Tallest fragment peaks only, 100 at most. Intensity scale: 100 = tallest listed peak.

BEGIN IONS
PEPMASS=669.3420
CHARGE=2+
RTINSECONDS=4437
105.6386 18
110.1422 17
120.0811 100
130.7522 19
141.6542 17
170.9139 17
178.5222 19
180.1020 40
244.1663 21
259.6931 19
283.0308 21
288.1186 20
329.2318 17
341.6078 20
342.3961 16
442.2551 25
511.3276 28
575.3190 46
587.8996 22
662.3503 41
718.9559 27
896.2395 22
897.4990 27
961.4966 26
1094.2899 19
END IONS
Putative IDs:
  GAFTGEISPAM[Oxidation]IK, fairly confident, 90%
PTMs: oxidation on M11 | Chemical formula: C59H96N14O19S | Monoisotopic mass: 1336.6697 Da | Error: -0.2 ppm | Share of listed intensity explained: 43% | Observed mass: 1336.669 Da
Peaks accounted for:
immonium F	120.0811
internal TGE	288.1186
y5-CH4SO	511.3276
y5	575.3190
y6	662.3503
y9-CH4SO	897.4990
y9	961.4966

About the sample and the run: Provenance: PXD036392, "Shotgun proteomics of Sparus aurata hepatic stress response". Origin (species): Sparus aurata. Recorded for this sample: material: liver; trial: hypoxia; time: 48 h. Proteins were digested with trypsin. Acquisition instrument: Q Exactive.